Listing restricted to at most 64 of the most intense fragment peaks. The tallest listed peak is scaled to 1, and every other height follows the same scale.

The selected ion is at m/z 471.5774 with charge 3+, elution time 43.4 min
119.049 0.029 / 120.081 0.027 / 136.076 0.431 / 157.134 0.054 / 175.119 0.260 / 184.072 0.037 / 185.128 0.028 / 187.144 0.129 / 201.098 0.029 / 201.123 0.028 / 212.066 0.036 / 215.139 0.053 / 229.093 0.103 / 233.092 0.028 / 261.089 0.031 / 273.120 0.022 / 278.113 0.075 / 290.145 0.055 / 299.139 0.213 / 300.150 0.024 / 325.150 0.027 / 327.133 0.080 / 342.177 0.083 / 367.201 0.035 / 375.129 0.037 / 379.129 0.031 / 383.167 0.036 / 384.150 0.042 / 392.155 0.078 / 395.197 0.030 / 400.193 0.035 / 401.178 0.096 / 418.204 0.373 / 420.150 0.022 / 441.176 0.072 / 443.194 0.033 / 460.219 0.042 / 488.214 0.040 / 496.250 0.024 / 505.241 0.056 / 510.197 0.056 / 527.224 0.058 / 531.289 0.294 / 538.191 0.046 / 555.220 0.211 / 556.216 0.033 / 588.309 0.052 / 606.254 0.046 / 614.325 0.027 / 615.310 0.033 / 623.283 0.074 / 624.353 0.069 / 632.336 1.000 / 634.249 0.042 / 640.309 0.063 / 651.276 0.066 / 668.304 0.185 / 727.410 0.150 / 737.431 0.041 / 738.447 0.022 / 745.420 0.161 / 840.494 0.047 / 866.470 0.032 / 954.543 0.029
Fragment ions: [(175.119, "y1 +R"), (290.145, "y2 +D"), (418.204, "y3 +Q"), (531.289, "y4 +I"), (632.336, "y5 +T"), (745.420, "y6 +L"), (327.133, "b2 +YY"), (441.176, "b3 +N"), (555.220, "b4 +N"), (668.304, "b5 +L"), (273.120, "y2-NH3"), (400.193, "y3-H2O"), (401.178, "y3-NH3"), (614.325, "y5-H2O"), (615.310, "y5-NH3"), (727.410, "y6-H2O"), (840.494, "y7-H2O"), (954.543, "y8-H2O"), (538.191, "b4-NH3"), (651.276, "b5-NH3"), (299.139, "a2"), (527.224, "a4"), (640.309, "a5"), (187.144, "internal LT-CO"), (201.098, "internal NN-CO"), (215.139, "internal LT"), (229.093, "internal NN"), (278.113, "internal YN"), (342.177, "internal NNL"), (392.155, "internal YNN"), (505.241, "internal YNNL"), (136.076, "imm Y")]
Rank 1: YYNNLLTIQDR
Confidence in the match: near certain, 99%
Lower-ranked matches: none close
Elemental formula: C63H97N17O20; Precursor error: +0.6 ppm; Matched intensity: 80%; Protein: Alpha-N-acetylneuraminate alpha-2,8-sialyltransferase ST8SIA3 (ST8SIA3, O43173); Residues: 218-228; Protein's organism: Homo sapiens; Precursor neutral mass: 1411.710 Da

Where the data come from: The sample was sourced from Homo sapiens. The protease used was trypsin. Fragmentation was carried out by HCD.